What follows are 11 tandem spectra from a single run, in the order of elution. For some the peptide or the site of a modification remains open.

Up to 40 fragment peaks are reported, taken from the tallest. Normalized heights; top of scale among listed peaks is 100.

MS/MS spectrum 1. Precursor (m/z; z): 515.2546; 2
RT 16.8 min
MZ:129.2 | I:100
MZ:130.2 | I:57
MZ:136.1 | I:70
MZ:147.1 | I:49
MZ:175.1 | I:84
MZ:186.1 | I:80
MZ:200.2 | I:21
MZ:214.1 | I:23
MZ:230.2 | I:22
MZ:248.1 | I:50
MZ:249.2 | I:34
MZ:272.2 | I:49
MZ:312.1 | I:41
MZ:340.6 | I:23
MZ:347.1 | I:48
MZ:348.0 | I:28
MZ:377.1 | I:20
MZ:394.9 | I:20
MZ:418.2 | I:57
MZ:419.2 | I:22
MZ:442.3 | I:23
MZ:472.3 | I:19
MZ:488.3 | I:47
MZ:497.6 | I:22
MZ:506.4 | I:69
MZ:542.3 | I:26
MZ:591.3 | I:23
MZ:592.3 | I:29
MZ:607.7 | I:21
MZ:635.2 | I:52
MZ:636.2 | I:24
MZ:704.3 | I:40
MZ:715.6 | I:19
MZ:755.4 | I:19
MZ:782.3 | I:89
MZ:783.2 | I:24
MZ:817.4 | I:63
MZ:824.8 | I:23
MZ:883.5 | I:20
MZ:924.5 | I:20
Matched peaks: 147.1 -> y1 +K, 248.1 -> y2 +T, 542.3 -> y4 +FF, 488.3 -> b4, 635.2 -> b5 +F, 782.3 -> b6 +F, 883.5 -> b7 +T, 442.3 -> b7²⁺, 230.2 -> y2-H2O, 377.1 -> y3-H2O, 129.2 -> a1 or y1-H2O, 506.4 -> precursor-H2O²⁺, 636.2 -> b5+i, 783.2 -> b6+i
Assignment: RESDFFTK [good]
Molecular formula: C46H68N12O15
Error: +1.9 ppm
Matched intensity: 39%
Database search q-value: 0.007

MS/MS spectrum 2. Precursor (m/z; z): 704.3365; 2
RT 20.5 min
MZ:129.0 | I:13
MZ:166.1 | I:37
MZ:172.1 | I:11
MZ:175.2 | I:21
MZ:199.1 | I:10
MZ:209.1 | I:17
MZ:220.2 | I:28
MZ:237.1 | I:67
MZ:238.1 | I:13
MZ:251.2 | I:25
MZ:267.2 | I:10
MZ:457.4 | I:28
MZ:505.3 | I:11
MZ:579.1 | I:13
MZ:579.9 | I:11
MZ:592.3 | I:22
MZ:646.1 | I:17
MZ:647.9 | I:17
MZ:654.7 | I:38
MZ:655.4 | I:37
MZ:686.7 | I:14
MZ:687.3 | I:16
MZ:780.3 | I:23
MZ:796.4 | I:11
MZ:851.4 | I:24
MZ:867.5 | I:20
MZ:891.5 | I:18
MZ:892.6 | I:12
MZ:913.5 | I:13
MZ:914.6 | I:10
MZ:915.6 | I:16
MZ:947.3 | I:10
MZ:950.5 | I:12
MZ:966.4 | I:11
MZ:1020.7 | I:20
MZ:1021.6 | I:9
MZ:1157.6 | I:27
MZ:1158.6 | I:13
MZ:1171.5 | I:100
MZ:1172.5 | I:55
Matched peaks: 175.2 -> y1 +R, 1171.5 -> y11, 654.7 -> y12²⁺ +H, 237.1 -> b2 +VH, 209.1 -> a2, 1172.5 -> y11+i
Assignment: VHGGTTADMIYSR [fair]

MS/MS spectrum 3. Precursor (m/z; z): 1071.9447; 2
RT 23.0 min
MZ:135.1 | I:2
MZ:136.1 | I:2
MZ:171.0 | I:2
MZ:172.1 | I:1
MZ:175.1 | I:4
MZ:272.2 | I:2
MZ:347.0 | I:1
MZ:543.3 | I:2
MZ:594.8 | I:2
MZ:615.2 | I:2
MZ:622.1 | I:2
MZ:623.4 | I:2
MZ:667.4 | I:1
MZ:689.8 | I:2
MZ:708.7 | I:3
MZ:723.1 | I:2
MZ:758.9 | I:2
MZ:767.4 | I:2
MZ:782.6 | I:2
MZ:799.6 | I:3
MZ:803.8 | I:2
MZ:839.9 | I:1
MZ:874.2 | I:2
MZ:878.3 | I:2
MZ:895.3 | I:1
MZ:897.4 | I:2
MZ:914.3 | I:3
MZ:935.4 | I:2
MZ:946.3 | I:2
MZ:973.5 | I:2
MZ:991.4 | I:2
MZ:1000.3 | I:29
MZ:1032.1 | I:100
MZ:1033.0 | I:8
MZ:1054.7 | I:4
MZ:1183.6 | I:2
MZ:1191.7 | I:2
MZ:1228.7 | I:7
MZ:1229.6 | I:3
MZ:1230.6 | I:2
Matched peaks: none made
Assignment: not identified

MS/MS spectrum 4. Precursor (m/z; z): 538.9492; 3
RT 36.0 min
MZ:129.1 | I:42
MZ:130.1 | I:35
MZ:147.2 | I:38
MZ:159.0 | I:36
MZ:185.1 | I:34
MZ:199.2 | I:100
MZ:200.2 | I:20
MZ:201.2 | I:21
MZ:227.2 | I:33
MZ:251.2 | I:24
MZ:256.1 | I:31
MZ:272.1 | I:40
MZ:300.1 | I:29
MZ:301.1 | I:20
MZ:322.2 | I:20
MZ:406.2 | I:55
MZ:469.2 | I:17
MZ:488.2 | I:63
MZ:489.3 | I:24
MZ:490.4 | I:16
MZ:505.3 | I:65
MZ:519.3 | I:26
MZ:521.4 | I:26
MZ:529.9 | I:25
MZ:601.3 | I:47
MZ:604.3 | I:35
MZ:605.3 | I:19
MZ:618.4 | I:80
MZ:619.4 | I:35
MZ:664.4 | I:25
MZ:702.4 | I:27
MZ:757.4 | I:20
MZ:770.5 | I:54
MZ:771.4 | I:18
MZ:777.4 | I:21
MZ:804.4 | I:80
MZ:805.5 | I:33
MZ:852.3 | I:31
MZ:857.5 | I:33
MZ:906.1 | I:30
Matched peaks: none made
Assignment: unidentified

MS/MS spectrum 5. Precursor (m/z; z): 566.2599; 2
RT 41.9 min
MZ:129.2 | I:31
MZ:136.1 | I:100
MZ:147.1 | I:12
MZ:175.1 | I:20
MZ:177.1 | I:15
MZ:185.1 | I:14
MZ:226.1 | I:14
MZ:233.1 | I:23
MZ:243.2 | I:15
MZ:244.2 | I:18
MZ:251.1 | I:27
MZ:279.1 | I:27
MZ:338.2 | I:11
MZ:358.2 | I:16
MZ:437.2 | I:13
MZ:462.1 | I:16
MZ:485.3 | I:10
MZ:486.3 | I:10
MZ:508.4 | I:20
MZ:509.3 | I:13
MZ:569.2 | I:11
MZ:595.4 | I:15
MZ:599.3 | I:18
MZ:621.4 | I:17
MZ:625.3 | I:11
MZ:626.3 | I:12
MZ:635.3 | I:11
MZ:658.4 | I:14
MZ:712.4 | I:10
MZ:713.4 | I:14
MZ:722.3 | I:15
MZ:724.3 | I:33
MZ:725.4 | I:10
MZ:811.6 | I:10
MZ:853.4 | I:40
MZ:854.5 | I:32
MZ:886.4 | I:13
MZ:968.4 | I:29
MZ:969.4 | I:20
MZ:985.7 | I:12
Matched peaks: 175.1 -> y1 +R, 338.2 -> y2 +Y, 437.2 -> y3 +V, 508.4 -> y4 +A, 621.4 -> y5 +L, 724.3 -> y6 +C, 853.4 -> y7 +E, 968.4 -> y8 +D, 279.1 -> b2 +YD, 251.1 -> a2, 725.4 -> y6+i, 969.4 -> y8+i
Assignment: YDECLAVYR [good]

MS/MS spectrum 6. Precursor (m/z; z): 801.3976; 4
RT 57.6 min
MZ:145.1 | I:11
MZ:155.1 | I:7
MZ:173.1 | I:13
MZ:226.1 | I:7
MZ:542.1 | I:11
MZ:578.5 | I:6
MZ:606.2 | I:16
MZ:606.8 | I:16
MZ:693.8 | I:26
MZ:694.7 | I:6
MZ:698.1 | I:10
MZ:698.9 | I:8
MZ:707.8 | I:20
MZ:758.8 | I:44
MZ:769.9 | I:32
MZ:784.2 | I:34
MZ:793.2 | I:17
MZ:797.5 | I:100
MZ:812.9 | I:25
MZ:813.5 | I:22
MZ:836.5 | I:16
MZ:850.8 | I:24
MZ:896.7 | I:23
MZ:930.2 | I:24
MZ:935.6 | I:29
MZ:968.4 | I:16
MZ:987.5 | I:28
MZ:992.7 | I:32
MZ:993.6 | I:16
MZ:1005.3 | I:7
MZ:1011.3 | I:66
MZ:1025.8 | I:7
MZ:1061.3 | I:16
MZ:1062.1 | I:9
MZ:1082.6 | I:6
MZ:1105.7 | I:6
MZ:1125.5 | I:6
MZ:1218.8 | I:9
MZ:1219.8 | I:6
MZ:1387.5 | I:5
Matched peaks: none made
Assignment: unknown

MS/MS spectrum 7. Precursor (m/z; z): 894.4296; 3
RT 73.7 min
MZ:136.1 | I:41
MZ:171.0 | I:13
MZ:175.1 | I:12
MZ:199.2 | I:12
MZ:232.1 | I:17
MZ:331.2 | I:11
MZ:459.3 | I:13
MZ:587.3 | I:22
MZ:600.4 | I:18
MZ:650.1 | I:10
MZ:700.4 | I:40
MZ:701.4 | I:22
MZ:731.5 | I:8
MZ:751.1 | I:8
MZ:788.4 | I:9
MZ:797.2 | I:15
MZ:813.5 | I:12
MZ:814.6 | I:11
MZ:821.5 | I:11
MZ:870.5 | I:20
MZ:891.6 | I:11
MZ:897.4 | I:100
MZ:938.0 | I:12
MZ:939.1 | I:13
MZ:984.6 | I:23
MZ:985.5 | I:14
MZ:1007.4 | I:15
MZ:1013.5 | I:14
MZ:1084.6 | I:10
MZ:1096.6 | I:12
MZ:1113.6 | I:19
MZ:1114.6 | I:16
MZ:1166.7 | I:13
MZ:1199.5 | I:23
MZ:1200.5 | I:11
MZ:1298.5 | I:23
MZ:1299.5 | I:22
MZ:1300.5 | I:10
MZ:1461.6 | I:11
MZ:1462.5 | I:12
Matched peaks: none made
Assignment: unknown

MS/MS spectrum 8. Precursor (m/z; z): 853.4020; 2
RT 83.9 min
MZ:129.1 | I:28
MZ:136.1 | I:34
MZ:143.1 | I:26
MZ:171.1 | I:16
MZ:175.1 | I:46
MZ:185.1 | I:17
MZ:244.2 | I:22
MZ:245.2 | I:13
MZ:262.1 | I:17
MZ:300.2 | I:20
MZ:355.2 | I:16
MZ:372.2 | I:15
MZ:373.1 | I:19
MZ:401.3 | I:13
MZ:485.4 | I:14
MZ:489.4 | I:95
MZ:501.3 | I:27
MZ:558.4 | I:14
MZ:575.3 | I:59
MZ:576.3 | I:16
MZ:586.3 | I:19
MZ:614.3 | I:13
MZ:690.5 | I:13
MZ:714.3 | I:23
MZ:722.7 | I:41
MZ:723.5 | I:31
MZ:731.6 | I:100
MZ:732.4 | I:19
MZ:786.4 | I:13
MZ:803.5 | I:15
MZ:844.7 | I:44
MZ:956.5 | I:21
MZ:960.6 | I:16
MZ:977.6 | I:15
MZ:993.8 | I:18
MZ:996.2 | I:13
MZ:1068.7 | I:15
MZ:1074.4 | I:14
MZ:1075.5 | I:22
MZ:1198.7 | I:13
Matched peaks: 175.1 -> y1 +R, 575.3 -> y4 +LMR, 690.5 -> y5 +D, 803.5 -> y6 +L, 977.6 -> y8 +CA, 489.4 -> y8²⁺, 731.6 -> y12²⁺, 373.1 -> b3 +[+42.0106]-SDQ, 501.3 -> b4 +Q, 614.3 -> b5 +L, 558.4 -> y4-NH3, 786.4 -> y6-NH3, 1074.4 -> y9-H2O, 1075.5 -> y9-NH3, 355.2 -> b3-H2O, 586.3 -> a5, 844.7 -> precursor-H2O²⁺, 576.3 -> y4+i
Assignment: [+42.0106]-SDQQLDCALDLMRR [good]

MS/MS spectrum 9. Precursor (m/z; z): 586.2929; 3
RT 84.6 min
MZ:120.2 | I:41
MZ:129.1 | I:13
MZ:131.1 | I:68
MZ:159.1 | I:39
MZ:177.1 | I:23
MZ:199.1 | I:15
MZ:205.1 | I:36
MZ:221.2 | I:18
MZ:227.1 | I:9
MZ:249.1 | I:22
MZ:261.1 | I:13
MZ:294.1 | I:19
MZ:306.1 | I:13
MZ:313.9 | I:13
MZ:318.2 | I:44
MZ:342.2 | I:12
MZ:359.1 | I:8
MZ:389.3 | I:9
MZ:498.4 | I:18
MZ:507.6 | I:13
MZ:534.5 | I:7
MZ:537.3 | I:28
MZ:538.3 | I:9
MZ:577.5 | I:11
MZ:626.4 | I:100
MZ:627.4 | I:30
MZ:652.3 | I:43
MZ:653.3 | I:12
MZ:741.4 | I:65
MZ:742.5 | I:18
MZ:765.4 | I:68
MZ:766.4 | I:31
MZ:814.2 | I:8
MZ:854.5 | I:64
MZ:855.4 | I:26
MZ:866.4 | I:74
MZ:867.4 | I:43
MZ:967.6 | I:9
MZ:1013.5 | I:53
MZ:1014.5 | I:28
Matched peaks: none made
Assignment: unidentified

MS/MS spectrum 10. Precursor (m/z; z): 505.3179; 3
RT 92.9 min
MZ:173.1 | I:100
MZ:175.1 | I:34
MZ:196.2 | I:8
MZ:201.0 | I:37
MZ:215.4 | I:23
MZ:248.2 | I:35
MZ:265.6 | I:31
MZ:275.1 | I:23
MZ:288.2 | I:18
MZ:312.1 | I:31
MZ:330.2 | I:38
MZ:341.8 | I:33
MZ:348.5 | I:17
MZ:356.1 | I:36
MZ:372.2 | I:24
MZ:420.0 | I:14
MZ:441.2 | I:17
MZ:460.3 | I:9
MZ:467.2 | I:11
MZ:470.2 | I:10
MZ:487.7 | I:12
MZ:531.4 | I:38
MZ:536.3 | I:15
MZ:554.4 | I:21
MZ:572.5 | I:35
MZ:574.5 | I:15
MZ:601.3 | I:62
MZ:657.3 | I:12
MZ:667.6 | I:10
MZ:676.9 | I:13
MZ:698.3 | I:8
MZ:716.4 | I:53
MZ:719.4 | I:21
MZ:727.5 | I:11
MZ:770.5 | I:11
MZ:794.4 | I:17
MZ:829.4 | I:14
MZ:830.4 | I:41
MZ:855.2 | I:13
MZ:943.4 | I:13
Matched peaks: 175.1 -> y1 +R, 288.2 -> y2 +L, 372.2 -> y10³⁺, 601.3 -> y11²⁺ +S, 201.0 -> b2 +IS, 265.6 -> b5²⁺ +ISK, 770.5 -> b7 +QL, 173.1 -> a2, 657.3 -> b6 or y12²⁺
Assignment: ISISKQLASVKALR [speculative]

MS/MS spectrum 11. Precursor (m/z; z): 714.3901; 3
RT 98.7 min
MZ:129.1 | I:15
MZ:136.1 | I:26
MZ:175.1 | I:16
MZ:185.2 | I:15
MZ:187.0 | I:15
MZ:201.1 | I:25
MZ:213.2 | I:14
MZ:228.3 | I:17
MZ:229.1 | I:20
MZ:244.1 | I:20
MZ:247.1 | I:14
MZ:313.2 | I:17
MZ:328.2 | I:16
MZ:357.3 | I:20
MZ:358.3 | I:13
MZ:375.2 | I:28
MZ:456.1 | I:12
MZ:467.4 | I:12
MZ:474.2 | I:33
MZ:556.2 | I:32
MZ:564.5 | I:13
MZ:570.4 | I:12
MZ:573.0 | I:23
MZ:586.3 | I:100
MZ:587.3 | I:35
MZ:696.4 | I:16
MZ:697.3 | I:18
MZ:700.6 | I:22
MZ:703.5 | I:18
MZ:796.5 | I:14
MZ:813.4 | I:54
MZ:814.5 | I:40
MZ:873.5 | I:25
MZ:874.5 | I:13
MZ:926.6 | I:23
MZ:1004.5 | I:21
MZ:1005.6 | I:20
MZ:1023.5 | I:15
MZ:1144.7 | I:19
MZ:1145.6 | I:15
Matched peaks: none made
Assignment: not identified

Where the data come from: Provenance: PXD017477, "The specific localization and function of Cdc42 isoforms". The specimen is from Homo sapiens. The study asks whether the two splice isoforms of CDC42, the ubiquitous (CDC42u) and the brain isoform (CDC42b), bind different partners. GFP-tagged constitutively active forms of each isoform, and a GFP-only control, were expressed in HEK cells and pulled down with GFP-Trap beads. Co-precipitated proteins were identified by LC-MS/MS with 4 replicates per condition. GFP-Trap pull-down from transfected HEK cell lysates, on-bead trypsin/LysC digestion, C18 StageTip desalting; nanoLC C18 50 cm, 100 min gradient, Orbitrap Fusion with HCD and ion-trap MS/MS; Sequest HT/Proteome Discoverer search results (.msf). Recorded for this sample: strain: HEK; material: cell lysate; extract: GFP-Trap immunoprecipitation, on-bead trypsin/LysC digest; time: 2 days after transfection. Protease for the digest: trypsin. For these measurements the instrument was Orbitrap Fusion and fragmentation was done by HCD. MS2 resolution: low (0.5 m/z tolerance).